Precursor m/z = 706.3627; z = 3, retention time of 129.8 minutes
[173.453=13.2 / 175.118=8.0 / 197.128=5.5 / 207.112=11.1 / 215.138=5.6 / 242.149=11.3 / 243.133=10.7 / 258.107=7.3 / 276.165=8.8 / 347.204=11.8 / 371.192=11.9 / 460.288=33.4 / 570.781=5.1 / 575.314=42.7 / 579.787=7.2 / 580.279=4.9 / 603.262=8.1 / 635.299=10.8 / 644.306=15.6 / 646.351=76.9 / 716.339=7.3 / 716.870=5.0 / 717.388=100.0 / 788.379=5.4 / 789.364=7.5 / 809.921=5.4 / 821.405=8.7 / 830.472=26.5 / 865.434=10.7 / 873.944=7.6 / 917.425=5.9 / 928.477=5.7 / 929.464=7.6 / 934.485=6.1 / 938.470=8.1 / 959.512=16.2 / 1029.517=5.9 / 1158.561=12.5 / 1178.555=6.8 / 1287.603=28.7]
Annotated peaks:
m/z 717.39: y7
m/z 646.35: y6
m/z 575.31: y5
m/z 460.29: y4
m/z 1287.60: b12
m/z 830.47: y8
m/z 959.51: y9
m/z 644.31: b12^2
m/z 1158.56: b11
m/z 371.19: b4
m/z 347.20: y3
m/z 242.15: b3
m/z 635.30: b12-18^2
m/z 243.13: int(LE)
m/z 865.43: y16-17^2
m/z 276.17: y2
m/z 938.47: y17^2
m/z 175.12: y1
m/z 873.94: y16^2
m/z 929.46: y17-18^2
m/z 258.11: int(EQ)
m/z 579.79: b11^2
m/z 1029.52: b10
m/z 928.48: b9
m/z 215.14: int(LE-28)
m/z 809.92: y15^2
m/z 570.78: b11-18^2
m/z 716.87: y13^2
Top candidate: GALEQSVKDTEELAADLATR
Certainty: very strong
Next best: none
Modifications: none
Molecular formula: C88H149N25O35
Precursor error: +0.7 ppm
Bonds covered: 15 of 19
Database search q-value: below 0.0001
Observed mass: 2116.066 Da
Residues the ladder does not order: G1-L3, S6-V7, K8-D9

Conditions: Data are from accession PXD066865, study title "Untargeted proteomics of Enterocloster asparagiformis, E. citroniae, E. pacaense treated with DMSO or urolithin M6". The sample: material: cell lysate; treatment: vehicle (DMSO); time: 4 h. The digesting enzyme was trypsin. For these measurements the instrument was Orbitrap Fusion.